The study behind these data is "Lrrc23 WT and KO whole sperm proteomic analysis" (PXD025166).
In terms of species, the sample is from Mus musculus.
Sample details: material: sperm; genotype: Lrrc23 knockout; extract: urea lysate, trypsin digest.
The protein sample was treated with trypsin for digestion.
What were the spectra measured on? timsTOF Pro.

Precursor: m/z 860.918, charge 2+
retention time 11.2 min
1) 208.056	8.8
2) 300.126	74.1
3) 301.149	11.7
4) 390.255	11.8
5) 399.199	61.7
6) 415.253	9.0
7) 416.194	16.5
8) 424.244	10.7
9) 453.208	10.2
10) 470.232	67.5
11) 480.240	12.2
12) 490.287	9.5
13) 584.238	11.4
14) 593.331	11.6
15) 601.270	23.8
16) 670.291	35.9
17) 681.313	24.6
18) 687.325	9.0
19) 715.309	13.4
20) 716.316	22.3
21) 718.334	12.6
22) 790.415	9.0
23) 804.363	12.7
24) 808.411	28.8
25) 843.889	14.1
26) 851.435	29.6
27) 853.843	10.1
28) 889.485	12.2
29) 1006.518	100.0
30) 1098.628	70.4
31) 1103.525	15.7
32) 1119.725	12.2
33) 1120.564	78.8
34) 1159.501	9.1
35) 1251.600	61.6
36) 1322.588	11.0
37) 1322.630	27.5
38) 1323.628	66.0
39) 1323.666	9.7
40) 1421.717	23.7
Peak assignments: 1006.518 (y9); 1120.564 (y10); 300.126 (b2); 470.232 (b4); 399.199 (b3); 1251.600 (y11); 808.411 (y7); 1322.630 (y12); 601.270 (b5); 1421.717 (y13); 416.194 (internal-VAMN); 1103.525 (y10-NH3); 715.309 (b6); 480.240 (y4); 593.331 (y5); 584.238 (b5-NH3); 453.208 (b4-NH3); 790.415 (y7-H2O)
Top candidate: (cam)-NQVAMNPTNTIFDAK - favoured